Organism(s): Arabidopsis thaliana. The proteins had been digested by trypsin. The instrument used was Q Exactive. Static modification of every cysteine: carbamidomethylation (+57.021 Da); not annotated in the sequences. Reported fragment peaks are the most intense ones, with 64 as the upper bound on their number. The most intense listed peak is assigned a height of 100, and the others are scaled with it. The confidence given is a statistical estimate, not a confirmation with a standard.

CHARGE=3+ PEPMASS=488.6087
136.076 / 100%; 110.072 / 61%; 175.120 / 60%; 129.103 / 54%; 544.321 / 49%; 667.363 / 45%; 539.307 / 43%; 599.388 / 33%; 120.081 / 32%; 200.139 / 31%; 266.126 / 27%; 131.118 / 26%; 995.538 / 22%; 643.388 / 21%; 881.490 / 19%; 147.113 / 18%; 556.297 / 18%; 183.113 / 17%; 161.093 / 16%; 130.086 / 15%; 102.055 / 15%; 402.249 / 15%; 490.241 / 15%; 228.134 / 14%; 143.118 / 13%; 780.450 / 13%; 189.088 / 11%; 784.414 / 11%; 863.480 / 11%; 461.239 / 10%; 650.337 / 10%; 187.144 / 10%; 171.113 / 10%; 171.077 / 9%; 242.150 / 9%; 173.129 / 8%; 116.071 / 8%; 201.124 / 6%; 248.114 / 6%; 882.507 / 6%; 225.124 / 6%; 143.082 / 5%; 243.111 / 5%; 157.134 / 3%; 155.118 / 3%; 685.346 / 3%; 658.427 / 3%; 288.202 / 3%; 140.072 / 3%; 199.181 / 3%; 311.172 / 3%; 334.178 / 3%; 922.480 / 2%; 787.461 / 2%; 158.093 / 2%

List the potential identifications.
IQNLNTLQHNLR - 99%

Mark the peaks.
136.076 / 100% [n/a]; 110.072 / 61% [imm(H)]; 175.120 / 60% [y1]; 129.103 / 54% [n/a]; 544.321 / 49% [n/a]; 667.363 / 45% [y5]; 539.307 / 43% [y4]; 599.388 / 33% [n/a]; 120.081 / 32% [n/a]; 200.139 / 31% [n/a]; 266.126 / 27% [n/a]; 131.118 / 26% [n/a]; 995.538 / 22% [y8]; 643.388 / 21% [n/a]; 881.490 / 19% [y7]; 147.113 / 18% [n/a]; 556.297 / 18% [n/a]; 183.113 / 17% [n/a]; 161.093 / 16% [n/a]; 130.086 / 15% [n/a]; 102.055 / 15% [n/a]; 402.249 / 15% [y3]; 490.241 / 15% [n/a]; 228.134 / 14% [n/a]; 143.118 / 13% [n/a]; 780.450 / 13% [y6]; 189.088 / 11% [n/a]; 784.414 / 11% [n/a]; 863.480 / 11% [y7-H2O]; 461.239 / 10% [n/a]; 650.337 / 10% [y5-NH3]; 187.144 / 10% [n/a]; 171.113 / 10% [n/a]; 171.077 / 9% [n/a]; 242.150 / 9% [b2]; 173.129 / 8% [n/a]; 116.071 / 8% [n/a]; 201.124 / 6% [n/a]; 248.114 / 6% [n/a]; 882.507 / 6% [n/a]; 225.124 / 6% [b2-NH3]; 143.082 / 5% [n/a]; 243.111 / 5% [n/a]; 157.134 / 3% [n/a]; 155.118 / 3% [n/a]; 685.346 / 3% [n/a]; 658.427 / 3% [n/a]; 288.202 / 3% [y2]; 140.072 / 3% [n/a]; 199.181 / 3% [n/a]; 311.172 / 3% [n/a]; 334.178 / 3% [n/a]; 922.480 / 2% [n/a]; 787.461 / 2% [n/a]; 158.093 / 2% [y1-NH3]

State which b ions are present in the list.
b2.

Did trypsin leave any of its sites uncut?
No site was missed.

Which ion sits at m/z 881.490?
m/z 881.490 is assigned as y7, that is, the last 7 residues (TLQHNLR), charge 1+.

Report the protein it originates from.
Sucrose synthase 4 (SUS4, Q9LXL5), residues 200 to 211; the same sequence is also encoded elsewhere (other genes: 3).